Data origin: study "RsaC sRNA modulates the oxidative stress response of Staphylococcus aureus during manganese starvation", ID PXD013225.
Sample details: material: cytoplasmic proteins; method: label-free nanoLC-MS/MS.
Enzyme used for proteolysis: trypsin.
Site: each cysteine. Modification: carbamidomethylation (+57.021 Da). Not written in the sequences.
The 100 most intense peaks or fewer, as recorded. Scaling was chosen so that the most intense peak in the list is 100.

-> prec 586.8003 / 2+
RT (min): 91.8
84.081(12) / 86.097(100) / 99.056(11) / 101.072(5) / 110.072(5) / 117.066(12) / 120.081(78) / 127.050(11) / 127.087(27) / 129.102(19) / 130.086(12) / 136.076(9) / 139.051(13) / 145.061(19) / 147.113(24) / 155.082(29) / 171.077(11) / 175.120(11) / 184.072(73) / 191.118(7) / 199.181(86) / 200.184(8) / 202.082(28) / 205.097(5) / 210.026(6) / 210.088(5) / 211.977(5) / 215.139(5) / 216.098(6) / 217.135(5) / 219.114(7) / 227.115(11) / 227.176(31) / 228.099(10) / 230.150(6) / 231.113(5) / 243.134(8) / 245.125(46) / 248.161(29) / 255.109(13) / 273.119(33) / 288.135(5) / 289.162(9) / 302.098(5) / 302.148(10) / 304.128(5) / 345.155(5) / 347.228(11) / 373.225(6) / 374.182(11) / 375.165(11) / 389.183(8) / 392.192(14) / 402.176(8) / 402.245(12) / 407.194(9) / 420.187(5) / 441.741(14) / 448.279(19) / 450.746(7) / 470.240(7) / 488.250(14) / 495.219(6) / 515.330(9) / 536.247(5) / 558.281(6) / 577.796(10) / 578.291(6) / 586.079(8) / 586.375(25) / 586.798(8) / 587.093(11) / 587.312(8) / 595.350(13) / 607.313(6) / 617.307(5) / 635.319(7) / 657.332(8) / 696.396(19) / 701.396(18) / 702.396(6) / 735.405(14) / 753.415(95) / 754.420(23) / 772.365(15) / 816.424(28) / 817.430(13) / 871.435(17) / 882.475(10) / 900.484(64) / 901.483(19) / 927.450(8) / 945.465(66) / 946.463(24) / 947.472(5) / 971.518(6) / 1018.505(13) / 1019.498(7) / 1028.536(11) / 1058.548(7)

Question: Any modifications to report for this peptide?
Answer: Nope.

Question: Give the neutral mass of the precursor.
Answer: 1171.586 Da, i.e. (m/z − 1.00728) × 2.

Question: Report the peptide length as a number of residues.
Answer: A total of 12 residues.

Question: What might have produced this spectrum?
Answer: GSGAFGTFTVTK (very strong, 99%)

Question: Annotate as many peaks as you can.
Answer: y1 at 147.113; y2 at 248.161; y3 at 347.228; y4 at 448.279; y5 at 595.350; y6 at 696.396; y7 at 753.415; y8 at 900.484; y8(2+) at 450.746; y9 at 971.518; y10 at 1028.536; b2 at 145.061; b3 at 202.082; b4 at 273.119; b5 at 420.187; y1-18 at 129.102; y1-17 at 130.086; y2-18 at 230.150; y7-18 at 735.405; y8-18 at 882.475; y8-18(2+) at 441.741; b2-18 at 127.050; b3-18 at 184.072; b4-18 at 255.109; b5-18 at 402.176; a2 at 117.066; a4 at 245.125; a5 at 392.192; parent-18(2+) at 577.796; parent-17(2+) at 578.291; parent(2+) at 586.798; internal-AF-28 at 191.118; internal-FG at 205.097; internal-SGA at 216.098; internal-AF at 219.114; internal-GTFT at 407.194; imm K-17 at 84.081; imm F at 120.081; y7 isotope at 754.420; y8 isotope at 901.483
Another precursor seems to contribute: LLEDDALINR, charge 2, m/z 586.32; its peaks: y1 at 175.120; b2 at 227.176; y2 at 289.162; y3 at 402.245; y4 at 515.330; y6 at 701.396; y7 at 816.424; y8 at 945.465; y9 at 1058.548